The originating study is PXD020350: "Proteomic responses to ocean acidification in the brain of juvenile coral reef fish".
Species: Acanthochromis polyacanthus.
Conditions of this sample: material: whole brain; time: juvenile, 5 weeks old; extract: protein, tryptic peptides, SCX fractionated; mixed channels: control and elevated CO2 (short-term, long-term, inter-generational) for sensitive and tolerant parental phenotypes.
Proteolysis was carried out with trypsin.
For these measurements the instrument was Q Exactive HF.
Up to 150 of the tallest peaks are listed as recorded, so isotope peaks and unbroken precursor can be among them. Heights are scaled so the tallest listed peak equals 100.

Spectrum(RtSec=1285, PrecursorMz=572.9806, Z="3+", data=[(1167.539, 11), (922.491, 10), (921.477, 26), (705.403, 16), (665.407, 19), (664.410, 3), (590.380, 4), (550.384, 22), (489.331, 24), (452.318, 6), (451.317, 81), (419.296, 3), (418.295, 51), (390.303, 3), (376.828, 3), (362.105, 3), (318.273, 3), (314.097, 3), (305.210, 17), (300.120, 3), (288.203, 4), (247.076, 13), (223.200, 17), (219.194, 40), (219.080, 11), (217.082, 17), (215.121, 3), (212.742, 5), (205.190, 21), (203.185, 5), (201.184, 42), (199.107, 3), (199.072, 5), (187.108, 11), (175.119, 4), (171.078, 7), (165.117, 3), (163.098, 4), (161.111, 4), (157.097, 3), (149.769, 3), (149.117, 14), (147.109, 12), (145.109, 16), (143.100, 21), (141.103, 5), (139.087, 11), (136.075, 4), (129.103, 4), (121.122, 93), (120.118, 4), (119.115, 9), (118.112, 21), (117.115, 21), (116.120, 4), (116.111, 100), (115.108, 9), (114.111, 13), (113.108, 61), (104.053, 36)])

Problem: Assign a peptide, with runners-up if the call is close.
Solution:
- [iTRAQ8plex]-LATDTDMDVK[iTRAQ8plex], almost certain

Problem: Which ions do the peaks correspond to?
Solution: 104.05 -> imm. M | 113.11 -> reporter | 114.11 -> reporter | 115.11 -> reporter | 116.11 -> reporter | 116.12 -> reporter | 117.12 -> reporter | 118.11 -> reporter | 119.12 -> reporter | 120.12 -> reporter | 121.12 -> reporter | 199.07 -> internal-TD-H2O | 217.08 -> internal-TD | 219.08 -> internal-DM-CO | 247.08 -> internal-DM | 305.21 -> intact tag | 390.30 -> a1 | 418.30 -> b1 | 419.30 -> b1 isotope | 451.32 -> y1 | 452.32 -> y1 isotope | 489.33 -> b2 | 550.38 -> y2 | 590.38 -> b3 | 665.41 -> y3 | 705.40 -> b4 | 921.48 -> b6 | 1167.54 -> b8

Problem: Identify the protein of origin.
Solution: Protein phosphatase 2, regulatory subunit A, beta a (A0A3Q1FN29), residues 567 to 576 (not unique: other genes encoding it, 1).